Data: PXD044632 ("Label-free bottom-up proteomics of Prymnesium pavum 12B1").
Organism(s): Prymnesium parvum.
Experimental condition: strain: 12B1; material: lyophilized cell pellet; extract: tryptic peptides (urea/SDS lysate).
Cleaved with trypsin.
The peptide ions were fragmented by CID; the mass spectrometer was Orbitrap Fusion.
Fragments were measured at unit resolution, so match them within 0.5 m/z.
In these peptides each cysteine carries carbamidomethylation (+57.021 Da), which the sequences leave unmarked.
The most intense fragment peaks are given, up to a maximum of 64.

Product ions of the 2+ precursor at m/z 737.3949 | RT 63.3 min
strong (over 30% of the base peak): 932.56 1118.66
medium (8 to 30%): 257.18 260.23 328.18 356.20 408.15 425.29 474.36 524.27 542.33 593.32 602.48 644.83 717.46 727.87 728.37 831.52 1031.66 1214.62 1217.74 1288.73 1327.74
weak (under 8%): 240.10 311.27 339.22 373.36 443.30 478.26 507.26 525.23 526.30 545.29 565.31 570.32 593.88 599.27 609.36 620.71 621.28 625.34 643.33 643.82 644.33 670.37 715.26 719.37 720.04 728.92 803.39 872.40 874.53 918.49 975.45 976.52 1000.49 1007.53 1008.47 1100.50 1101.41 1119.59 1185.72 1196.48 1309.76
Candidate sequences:
1) GQAVSVTNDGATILK	0.99
Mods: none; Chemical formula: C62H108N18O23; Monoisotopic mass: 1472.7835 Da; Mass error: -5.6 ppm; Intensity explained: 75%; Cleavages seen: 13 of 14; Source protein: CCT-beta (AB1Y20_021935, A0AB34JHG8); Protein positions: 58-72; Species: Prymnesium parvum
Matched peaks: 240.10 b(3)-NH3, 257.18 b(3), 260.23 y(2), 328.18 a(4), 339.22 b(4)-NH3, 356.20 b(4), 373.36 y(3), 425.29 b(5)-H2O, 443.30 b(5), 474.36 y(4), 524.27 b(6)-H2O, 542.33 b(6), 545.29 y(5), 602.48 y(6), 609.36 y(12)²⁺, 625.34 b(7)-H2O, 643.33 b(7), 644.83 y(13)²⁺, 717.46 y(7), 728.37 precursor-H2O²⁺, 831.52 y(8), 872.40 b(9), 932.56 y(9), 1000.49 b(11), 1031.66 y(10), 1118.66 y(11), 1119.59 y(11) 13C, 1214.62 b(13), 1217.74 y(12), 1288.73 y(13), 1309.76 b(14)-H2O, 1327.74 b(14)